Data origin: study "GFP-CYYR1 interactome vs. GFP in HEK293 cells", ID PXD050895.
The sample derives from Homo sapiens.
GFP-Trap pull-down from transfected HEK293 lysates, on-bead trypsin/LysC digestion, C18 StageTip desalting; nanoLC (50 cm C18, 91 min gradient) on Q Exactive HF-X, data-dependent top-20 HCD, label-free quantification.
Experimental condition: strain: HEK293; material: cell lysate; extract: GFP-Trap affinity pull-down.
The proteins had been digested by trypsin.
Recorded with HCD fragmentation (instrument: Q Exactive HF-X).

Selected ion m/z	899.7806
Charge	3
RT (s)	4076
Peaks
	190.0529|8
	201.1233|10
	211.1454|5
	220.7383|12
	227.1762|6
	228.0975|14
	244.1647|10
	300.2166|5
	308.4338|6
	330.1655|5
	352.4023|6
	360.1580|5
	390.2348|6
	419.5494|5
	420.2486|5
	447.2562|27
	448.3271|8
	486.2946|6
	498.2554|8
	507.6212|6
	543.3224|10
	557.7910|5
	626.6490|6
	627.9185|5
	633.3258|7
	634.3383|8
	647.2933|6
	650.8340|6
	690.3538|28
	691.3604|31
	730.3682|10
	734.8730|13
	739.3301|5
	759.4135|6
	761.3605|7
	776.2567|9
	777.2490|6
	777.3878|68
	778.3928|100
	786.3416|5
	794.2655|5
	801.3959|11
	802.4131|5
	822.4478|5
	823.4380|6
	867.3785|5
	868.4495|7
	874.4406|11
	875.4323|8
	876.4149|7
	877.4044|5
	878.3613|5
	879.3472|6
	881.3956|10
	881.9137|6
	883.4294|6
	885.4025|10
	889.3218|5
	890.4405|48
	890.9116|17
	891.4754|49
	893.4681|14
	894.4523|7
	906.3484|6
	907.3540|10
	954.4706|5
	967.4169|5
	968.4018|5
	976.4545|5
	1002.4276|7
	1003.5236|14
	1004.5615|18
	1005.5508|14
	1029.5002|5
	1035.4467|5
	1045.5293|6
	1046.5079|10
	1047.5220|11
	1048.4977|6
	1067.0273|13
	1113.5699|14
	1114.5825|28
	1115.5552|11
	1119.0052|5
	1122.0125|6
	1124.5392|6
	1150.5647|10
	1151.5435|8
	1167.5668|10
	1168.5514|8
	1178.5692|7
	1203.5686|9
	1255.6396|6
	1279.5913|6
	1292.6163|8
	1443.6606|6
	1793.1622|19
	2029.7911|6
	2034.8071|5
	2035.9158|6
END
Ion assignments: 244.16 y2 | 486.29 y5 | 543.32 y6 | 759.41 y8 | 874.44 y9 | 1150.56 y11 | 1279.59 y12 | 890.91 y16^2+ | 1067.03 y19^2+ | 1167.57 y21^2+ | 1292.62 y23^2+ | 201.12 b2 | 1045.53 b9 | 881.91 y16-H2O^2+ | 1115.56 y20-NH3^2+
Rank 1: ISYSNPVRQPLYEFEDCLGGGKPK
How sure: good
Modified residues: none
Elemental formula: C121H185N31O37S
Theoretical neutral mass: 2696.3268 Da
Matched intensity: 13%
Bond coverage: 13 of 23
Protein's organism: Homo sapiens
Measured neutral mass: 2696.320 Da
Order taken from the database: S4-N5, P6-R8, P10-Y12, F14-E15, C17-L18, G20-K22, P23-K24